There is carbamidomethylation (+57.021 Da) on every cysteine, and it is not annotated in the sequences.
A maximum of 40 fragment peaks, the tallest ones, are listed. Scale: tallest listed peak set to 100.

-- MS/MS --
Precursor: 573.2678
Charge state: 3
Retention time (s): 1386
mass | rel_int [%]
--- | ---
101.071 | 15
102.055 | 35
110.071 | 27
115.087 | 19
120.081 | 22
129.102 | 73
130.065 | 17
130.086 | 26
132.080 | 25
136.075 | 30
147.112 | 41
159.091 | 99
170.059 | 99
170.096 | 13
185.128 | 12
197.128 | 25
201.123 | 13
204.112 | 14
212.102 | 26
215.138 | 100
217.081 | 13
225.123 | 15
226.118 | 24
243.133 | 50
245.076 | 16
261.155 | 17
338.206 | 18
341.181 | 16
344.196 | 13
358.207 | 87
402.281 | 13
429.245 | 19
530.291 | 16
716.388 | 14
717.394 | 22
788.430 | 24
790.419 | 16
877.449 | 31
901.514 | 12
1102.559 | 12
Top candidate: WQGDEPQSSWDRVK
Estimated confidence: 0.90
Modifications: none | Chemical formula: C75H108N22O25 | Calculated mass: 1716.7856 Da | Mass error: -2.3 ppm | Intensity explained: 31% | Bond coverage: 5 of 13 | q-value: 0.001 | Protein match: Apolipoprotein A-I (APOA1, A0A9L0RR06) | Location: 22-35 | Measured neutral mass: 1716.782 Da | Cleavage: one end was not made by the enzyme | Order taken from the database: W1-E5, P6-Q7, S9-D11, R12-V13
Assigned peaks: {"Imm-Q": 101.071, "Imm-E": 102.055, "y(1)-H2O": 129.102, "y(1)-NH3": 130.086, "y(1)": 147.112, "Imm-W": 159.091, "y(3)": 402.281, "y(6)": 790.419, "y(7)": 877.449, "y(9)": 1102.559}

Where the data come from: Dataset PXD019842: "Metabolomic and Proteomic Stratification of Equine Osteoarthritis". The sample was prepared from Equus caballus. Sample details: material: synovial fluid; extract: ProteoMiner depleted. Peptides were produced with trypsin as the protease. Tandem mass spectra were obtained on Q Exactive.